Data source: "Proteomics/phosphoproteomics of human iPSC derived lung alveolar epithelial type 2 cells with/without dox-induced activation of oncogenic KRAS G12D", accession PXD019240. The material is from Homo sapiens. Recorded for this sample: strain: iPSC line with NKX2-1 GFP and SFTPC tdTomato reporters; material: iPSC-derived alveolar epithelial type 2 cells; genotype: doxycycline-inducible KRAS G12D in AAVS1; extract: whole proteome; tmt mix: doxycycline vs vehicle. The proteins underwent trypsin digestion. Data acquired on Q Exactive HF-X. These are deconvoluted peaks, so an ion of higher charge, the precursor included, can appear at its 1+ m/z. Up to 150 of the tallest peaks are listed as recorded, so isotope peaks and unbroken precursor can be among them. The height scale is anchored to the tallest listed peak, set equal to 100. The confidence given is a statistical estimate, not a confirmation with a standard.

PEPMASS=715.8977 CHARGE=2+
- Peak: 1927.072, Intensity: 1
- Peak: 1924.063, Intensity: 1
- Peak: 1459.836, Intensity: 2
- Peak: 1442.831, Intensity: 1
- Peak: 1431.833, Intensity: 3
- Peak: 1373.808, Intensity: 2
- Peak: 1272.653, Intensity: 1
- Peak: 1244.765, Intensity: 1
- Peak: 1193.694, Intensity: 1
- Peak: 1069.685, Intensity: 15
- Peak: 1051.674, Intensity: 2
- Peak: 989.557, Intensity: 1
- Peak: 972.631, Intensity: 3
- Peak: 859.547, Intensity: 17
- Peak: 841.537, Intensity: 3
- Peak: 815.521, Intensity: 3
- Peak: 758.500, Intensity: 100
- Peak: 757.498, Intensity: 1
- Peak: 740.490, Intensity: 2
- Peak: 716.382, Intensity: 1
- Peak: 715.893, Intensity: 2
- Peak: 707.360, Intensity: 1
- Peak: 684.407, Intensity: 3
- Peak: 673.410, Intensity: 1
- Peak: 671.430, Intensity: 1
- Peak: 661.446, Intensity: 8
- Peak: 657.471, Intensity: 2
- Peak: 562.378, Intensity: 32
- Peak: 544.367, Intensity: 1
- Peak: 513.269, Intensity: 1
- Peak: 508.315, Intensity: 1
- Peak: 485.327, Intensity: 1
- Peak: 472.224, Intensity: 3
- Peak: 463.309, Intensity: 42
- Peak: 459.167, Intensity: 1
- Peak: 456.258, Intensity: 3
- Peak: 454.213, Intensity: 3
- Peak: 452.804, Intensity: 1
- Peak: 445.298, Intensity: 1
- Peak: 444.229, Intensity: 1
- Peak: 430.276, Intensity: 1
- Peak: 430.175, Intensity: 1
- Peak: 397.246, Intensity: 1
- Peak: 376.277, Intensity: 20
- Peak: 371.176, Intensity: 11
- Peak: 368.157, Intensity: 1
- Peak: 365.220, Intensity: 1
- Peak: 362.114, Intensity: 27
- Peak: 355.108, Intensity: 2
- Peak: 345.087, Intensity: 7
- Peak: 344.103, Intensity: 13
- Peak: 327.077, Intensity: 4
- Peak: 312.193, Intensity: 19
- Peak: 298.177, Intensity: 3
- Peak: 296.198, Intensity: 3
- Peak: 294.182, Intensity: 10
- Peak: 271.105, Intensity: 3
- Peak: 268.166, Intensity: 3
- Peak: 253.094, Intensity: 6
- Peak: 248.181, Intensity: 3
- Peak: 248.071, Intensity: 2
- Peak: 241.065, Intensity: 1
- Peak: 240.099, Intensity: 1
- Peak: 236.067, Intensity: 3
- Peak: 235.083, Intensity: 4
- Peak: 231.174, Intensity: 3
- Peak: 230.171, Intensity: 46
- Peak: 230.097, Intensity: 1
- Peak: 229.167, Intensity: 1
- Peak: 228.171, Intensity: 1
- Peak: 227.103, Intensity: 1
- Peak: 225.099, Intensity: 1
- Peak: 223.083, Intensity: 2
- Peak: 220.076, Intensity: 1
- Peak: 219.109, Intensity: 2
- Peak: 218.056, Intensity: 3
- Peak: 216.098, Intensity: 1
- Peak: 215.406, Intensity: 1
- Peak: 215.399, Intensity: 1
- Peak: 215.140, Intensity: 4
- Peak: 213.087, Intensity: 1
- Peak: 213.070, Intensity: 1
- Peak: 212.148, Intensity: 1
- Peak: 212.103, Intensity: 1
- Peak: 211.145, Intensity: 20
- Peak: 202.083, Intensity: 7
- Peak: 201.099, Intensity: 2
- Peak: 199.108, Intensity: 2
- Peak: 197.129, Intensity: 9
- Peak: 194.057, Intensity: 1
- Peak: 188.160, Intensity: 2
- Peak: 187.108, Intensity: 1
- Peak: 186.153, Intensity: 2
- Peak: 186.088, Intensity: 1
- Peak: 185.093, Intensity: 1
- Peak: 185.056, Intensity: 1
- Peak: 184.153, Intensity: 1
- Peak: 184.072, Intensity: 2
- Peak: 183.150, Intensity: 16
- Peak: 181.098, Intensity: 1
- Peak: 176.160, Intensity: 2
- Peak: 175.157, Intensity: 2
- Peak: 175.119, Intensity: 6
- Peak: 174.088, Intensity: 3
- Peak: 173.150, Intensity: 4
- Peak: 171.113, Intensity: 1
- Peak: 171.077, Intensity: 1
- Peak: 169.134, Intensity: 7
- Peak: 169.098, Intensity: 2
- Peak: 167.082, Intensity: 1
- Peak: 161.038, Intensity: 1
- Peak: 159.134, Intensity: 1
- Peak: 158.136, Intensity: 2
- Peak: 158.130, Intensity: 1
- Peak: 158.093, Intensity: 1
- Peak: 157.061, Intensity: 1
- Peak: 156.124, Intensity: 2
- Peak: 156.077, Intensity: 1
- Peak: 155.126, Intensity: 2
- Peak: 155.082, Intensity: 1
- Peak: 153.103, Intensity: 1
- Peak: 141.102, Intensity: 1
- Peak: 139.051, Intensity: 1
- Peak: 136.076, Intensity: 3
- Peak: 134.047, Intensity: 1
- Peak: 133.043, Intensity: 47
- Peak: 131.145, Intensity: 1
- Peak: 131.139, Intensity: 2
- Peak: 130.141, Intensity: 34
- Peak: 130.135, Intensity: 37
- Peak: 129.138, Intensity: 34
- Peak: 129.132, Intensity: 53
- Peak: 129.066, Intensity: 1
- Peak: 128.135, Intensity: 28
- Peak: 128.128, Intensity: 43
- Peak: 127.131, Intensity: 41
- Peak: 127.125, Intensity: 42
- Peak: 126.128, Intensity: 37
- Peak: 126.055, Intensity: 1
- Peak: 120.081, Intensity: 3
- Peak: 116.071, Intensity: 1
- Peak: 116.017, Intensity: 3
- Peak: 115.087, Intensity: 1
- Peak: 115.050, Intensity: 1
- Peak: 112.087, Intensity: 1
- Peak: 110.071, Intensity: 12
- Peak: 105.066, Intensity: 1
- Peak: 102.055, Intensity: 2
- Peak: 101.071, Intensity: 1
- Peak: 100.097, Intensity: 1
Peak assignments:
126.128 tag reporter
127.125 tag reporter
127.131 tag reporter
128.128 tag reporter
128.135 tag reporter
129.132 tag reporter
129.138 tag reporter
130.135 tag reporter
130.141 tag reporter
131.139 tag reporter
131.145 tag reporter
133.043 imm. C(cam)
134.047 imm. C(cam) M+1
169.098 internal VS-18
169.134 internal PV-28
171.113 internal TP-28
174.088 a2
181.098 internal TP-18
183.150 internal PL-28
184.072 b2-18
184.153 internal PL-28 M+1
185.056 b2-17
187.108 internal VS
197.129 internal PV
199.108 internal TP
202.083 b2
211.145 internal PL
212.148 internal PL M+1
215.140 internal LT
220.076 internal SC(cam)-28
230.171 tag ion
231.174 tag ion M+1
248.071 internal SC(cam)
294.182 internal PLT-18
296.198 internal PVV
298.177 internal TPV
312.193 internal PLT
344.103 b3-18
345.087 b3-17
362.114 b3
371.176 internal C(cam)PL
376.277 y1
397.246 internal TPVV
430.276 y6^2+
445.298 y2-18
459.167 b4
463.309 y2
472.224 internal C(cam)PLT
508.315 internal PLTPV
544.367 y3-18
562.378 y3
661.446 y4
740.490 y5-18
758.500 y5
841.537 y6-18
859.547 y6
972.631 y7
1051.674 y8-18
1069.685 y8
Proposed sequence: NSC(cam)PLTPVVSK(tmt)
Assignment confidence: 99%
PTMs: carbamidomethylation on C3 and a TMT 6/10/11-plex tag on K11
Chemical formula: C59[13C]4H108N15[15N]O19S
Calculated mass: 1429.7802 Da
Bonds covered: 9 of 10
From protein: rRNA methyltransferase 1, mitochondrial (MRM1, Q6IN84)
Location: 180-190
Protein's organism: Homo sapiens